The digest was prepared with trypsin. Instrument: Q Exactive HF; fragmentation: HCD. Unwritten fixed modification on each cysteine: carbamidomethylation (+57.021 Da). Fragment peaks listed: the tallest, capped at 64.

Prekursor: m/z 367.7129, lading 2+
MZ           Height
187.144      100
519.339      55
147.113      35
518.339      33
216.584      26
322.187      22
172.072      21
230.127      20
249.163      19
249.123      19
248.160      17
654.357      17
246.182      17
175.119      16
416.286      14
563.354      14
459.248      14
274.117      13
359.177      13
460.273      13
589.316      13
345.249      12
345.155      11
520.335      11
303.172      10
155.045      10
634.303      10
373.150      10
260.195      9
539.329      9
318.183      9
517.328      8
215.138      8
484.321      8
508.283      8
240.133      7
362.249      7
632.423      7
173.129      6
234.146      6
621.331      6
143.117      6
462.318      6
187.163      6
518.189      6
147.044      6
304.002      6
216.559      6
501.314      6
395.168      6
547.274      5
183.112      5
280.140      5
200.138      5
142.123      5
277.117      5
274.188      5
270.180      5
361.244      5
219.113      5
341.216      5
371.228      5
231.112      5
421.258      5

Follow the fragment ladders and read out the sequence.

The uncharged mass of the precursor at m/z 367.7129 (2+) is 733.411 Da.

y series, C-terminal end first, starting from the mass of water plus a proton (19.018):
y1 147.113: +128.095 = K
y2 246.182: +99.069 = V
y3 345.249: +99.067 = V
y4 416.286: +71.037 = A
y5 563.354: +147.068 = F
From the last y ion to the intact peptide (MH+): 171.06 = possibly G + N

These singly charged ions give only part of the sequence: [171.06]FAVVK.

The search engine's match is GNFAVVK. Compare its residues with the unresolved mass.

171.06 = GN (calculated 171.064)
Peptide mass: 733.412 Da (calculated).

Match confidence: 99%
Fragment assignments:
147.113	y1
155.045	b2-NH3
172.072	b2
246.182	y2
345.249	y3
373.150	b4-NH3
416.286	y4
563.354	y5